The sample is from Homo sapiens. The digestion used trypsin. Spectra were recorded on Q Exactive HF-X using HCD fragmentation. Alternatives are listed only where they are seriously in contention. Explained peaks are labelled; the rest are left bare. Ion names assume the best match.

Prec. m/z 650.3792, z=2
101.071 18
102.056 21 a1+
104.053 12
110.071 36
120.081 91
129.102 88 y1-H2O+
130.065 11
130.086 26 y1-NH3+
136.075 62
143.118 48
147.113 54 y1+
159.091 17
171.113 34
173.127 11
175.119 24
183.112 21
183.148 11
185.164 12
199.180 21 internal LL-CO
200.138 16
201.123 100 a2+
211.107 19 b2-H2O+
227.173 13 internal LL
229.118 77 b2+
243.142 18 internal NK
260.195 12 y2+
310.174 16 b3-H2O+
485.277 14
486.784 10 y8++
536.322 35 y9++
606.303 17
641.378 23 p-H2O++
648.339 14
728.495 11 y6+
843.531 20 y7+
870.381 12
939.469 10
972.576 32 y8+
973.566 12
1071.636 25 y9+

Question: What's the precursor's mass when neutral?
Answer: Evaluating 2 × (m/z − 1.00728) gives 1298.744 Da.

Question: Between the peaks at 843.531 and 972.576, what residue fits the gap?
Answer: Between the peaks lies a gap of 129.045, matching glutamate (E), for which the residue mass is 129.043.

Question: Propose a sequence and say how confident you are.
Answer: EVVEDINKLLK
Confidence: very high
Runners-up: none found

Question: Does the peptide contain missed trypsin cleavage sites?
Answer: Count: 1. Location: after K8.

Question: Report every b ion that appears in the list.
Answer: b2.

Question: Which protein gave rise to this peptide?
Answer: BAG family molecular chaperone regulator 5 (BAG5, Q9UL15), residues 244 to 254.